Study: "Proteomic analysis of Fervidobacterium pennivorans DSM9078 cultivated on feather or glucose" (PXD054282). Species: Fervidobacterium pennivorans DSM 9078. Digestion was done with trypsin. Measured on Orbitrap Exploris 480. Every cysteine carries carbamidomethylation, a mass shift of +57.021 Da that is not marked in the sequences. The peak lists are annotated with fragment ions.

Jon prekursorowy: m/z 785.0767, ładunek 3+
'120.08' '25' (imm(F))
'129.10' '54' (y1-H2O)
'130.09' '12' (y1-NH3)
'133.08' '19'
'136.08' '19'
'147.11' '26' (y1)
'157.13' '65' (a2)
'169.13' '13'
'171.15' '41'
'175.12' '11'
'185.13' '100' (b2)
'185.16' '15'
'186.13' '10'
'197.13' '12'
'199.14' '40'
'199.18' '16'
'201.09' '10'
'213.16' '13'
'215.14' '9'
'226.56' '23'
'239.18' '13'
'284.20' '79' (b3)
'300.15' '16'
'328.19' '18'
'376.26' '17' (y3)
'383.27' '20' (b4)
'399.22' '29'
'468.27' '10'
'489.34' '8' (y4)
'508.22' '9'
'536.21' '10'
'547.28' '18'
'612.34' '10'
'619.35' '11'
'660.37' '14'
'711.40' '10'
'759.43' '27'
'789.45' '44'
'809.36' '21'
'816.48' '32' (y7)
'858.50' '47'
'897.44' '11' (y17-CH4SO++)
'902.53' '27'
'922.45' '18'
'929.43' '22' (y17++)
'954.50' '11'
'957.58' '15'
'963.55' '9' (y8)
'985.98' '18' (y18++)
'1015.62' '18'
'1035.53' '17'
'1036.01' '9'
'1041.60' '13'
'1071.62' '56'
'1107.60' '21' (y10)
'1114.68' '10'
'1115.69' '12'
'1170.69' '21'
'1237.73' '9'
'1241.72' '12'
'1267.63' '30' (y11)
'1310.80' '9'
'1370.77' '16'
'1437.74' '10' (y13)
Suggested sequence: ALVVIGTDM[+15.9949]GLCGSFPTEITKK
Estimated probability: 99%
Monoisotopic mass: 2352.2069 Da; Precursor mass error: +0.6 ppm; Matched intensity: 40%; Backbone bonds with an ion: 12 of 21; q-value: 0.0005; Protein: ATP synthase gamma chain (atpG, H9UB86); Taxon: Fervidobacterium pennivorans; Observed mass: 2352.208 Da
Another precursor seems to contribute: ALVLDKVSNTPVVLLGIENTKK (3+), giving 789.45 -> y7, 902.53 -> y8, 1015.62 -> y9, 1041.60 -> b10, 1114.68 -> y10, 1310.80 -> y12